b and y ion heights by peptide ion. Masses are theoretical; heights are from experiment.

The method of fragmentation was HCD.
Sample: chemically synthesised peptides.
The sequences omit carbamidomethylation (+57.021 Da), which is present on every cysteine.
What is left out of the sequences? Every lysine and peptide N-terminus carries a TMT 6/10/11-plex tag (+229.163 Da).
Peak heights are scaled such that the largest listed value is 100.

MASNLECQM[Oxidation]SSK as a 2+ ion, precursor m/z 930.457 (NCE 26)
875.449|100% [b6]
361.211|81% [b1]
985.464|76% [y6]
432.248|72% [b2]
746.407|68% [b5]
550.340|56% [y3]
376.276|54% [y1]
1428.666|49% [y10]
1114.507|48% [y7]
1163.539|46% [b8]
1499.703|41% [y11]
463.308|38% [y2]
1341.634|34% [y9]
1227.591|33% [y8]
519.280|32% [b3]
633.323|29% [b4]
1035.480|26% [b7]
1310.574|24% [b9]
697.375|22% [y4]
1397.606|19% [b10]

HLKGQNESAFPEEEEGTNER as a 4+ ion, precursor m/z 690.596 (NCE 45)
676.888|100% [b8++]
633.372|87% [b7++]
175.119|76% [y1]
576.274|71% [y5]
568.851|60% [b6++]
367.229|51% [b1]
705.316|43% [y6]
419.289|41% [b3++]
834.359|39% [y7]
511.829|38% [b5++]
963.401|37% [y8]
712.407|36% [b9++]
1189.497|32% [y10]
1092.444|28% [y9]
447.800|18% [b4++]
379.570|17% [b6+++]
480.313|17% [b2]
418.204|13% [y3]
304.162|12% [y2]
341.555|11% [b5+++]
422.584|11% [b7+++]
519.252|11% [y4]
451.594|8% [b8+++]
785.941|7% [b10++]
279.862|3% [b3+++]

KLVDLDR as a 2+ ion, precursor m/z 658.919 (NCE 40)
175.119|100% [y1]
403.230|73% [y3]
457.807|38% [b4++]
914.608|38% [b4]
1142.719|30% [b6]
571.863|22% [b6++]
587.428|21% [b1]
700.512|9% [b2]
730.409|7% [y6]
799.581|6% [b3]
518.257|5% [y4]
290.146|4% [y2]
617.325|3% [y5]
1027.692|2% [b5]
514.349|1% [b5++]

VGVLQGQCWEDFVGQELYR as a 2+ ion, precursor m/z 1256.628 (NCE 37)
485.328|100% [b3]
1011.526|74% [y8]
386.260|70% [b2]
598.413|54% [b4]
329.239|46% [b1]
726.471|41% [b5]
765.389|29% [y6]
175.119|28% [y1]
451.266|21% [y3]
911.551|19% [b7]
1126.553|15% [y9]
783.493|13% [b6]
864.457|10% [y7]
1071.582|10% [b8]
1501.731|10% [b11]
338.182|8% [y2]
580.309|8% [y4]
1255.595|7% [y10]
1441.675|5% [y11]
1786.785|5% [y14]
708.367|4% [y5]
1601.705|4% [y12]
1386.704|3% [b10]
1648.799|2% [b12]
1747.868|1% [b13]

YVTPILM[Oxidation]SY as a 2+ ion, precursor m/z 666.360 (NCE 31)
803.486|100% [b5]
916.570|46% [b6]
593.350|40% [b3]
269.113|14% [y2]
182.081|12% [y1]
1063.606|10% [b7]
416.149|9% [y3]
492.302|9% [b2]
393.234|5% [b1]

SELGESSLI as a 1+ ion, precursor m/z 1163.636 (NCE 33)
446.245|100% [b2]
745.393|96% [b5]
919.457|80% [b7]
832.425|62% [b6]
559.329|61% [b3]
1032.541|50% [b8]
616.350|40% [b4]
317.202|25% [b1]